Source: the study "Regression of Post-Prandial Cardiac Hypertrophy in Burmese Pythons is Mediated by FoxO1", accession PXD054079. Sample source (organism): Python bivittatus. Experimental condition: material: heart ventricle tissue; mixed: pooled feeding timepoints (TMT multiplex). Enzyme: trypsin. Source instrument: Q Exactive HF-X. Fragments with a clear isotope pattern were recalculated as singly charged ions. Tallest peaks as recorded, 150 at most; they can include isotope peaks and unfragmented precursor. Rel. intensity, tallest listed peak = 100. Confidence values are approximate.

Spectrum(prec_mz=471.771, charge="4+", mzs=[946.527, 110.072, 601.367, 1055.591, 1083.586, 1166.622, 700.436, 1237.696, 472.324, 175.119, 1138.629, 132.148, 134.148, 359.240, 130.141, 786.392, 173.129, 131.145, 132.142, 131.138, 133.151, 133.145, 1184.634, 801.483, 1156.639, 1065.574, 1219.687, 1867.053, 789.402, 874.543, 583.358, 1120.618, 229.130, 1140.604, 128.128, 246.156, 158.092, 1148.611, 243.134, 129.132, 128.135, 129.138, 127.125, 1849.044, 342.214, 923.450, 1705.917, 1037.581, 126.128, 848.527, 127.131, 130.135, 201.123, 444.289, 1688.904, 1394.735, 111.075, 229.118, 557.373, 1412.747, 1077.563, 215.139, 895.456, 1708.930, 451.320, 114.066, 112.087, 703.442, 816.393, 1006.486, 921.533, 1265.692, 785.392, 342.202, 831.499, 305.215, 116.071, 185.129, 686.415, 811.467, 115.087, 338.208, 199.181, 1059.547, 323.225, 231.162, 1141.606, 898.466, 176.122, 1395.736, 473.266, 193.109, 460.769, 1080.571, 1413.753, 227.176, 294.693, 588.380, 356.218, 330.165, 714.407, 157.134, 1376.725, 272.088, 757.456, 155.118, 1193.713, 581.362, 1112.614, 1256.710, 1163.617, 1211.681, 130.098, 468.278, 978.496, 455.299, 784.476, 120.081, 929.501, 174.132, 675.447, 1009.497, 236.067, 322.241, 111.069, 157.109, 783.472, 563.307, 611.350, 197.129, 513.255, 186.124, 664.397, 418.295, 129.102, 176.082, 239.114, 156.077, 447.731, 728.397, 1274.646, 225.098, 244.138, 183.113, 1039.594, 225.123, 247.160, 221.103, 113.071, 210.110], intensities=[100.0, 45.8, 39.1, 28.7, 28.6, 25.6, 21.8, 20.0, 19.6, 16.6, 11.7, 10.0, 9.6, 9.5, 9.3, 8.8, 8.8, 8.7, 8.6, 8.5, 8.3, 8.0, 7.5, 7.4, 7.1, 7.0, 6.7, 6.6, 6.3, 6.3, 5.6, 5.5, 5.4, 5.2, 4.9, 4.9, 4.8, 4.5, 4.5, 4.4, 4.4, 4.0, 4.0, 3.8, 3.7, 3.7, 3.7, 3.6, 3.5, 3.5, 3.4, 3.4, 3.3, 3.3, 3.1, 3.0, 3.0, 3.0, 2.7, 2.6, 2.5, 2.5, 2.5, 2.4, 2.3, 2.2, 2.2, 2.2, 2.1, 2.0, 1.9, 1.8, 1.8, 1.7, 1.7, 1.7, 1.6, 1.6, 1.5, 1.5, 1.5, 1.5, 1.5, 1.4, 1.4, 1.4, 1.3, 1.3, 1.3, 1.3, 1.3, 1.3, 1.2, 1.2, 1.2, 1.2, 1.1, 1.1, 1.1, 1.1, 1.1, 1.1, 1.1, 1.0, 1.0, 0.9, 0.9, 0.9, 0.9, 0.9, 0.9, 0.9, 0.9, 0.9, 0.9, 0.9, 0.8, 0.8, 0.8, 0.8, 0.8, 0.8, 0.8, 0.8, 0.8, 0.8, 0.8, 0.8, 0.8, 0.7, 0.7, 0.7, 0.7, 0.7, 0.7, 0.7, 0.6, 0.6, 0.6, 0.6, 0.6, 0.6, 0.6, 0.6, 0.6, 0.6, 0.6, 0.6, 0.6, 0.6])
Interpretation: [+304.2071]-RLEAGDHTVELLAR (prob. 0.99)
Modified residues: a TMTpro tag on the N-terminus | Formula: C75[13C]7H139N23[15N]2O25 | Calculated monoisotopic mass: 1883.0549 Da | Bonds covered: 11 of 13 | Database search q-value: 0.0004 | Precursor neutral mass: 1883.055 Da | Order not fixed by the main ion series: L2-E3, A4-G5
Explained peaks:
y1 +R	175.12
y2 +A	246.16
y3 +L	359.24
y5 +EL	601.37
y6 +V	700.44
y7 +T	801.48
b1(2+) +[+304.2071]-R	231.16
b3 +LE	703.44
b5 +AG	831.50
b6 +D	946.53
b7 +H	1083.59
b8 +T	1184.63
b10 +VE	1412.75
y1-18	157.11
y1-17	158.09
y2-17	229.13
y3-17	342.21
y4-17	455.30
y5-18	583.36
y7-18	783.47
y8-18(2+)	460.77
y11-18	1163.62
b2-17	557.37
b3-17	686.42
b4-17	757.46
b6-17	929.50
b7-18	1065.57
b8-18	1166.62
b9-18	1265.69
b10-18	1394.74
a3	675.45
a7	1055.59
a8	1156.64
int LA-28	157.13
int TV-28	173.13
int TV-18	183.11
int LA	185.13
int LL-28	199.18
int TV	201.12
int LE-28	215.14
int HT-18	221.10
int LE-18	225.12
int LL	227.18
int VE	229.12
int HT	239.11
int LE	243.13
int TVE	330.17
int ELL-18	338.21
int VEL	342.20
int ELL	356.22
immonium H	110.07
immonium R-17	112.09
intact tag	305.22
reporter	126.13
reporter	127.13
reporter	127.13
reporter	128.13
reporter	128.14
reporter	129.13
reporter	129.14
reporter	130.14
reporter	130.14
reporter	131.14
reporter	131.15
reporter	132.14
reporter	132.15
reporter	133.15
reporter	133.15
reporter	134.15
immonium H 13C	111.08
int TV-28 13C	174.13
y1 13C	176.12
int LE 13C	244.14
y2 13C	247.16
b10-18 13C	1395.74
b10 13C	1413.75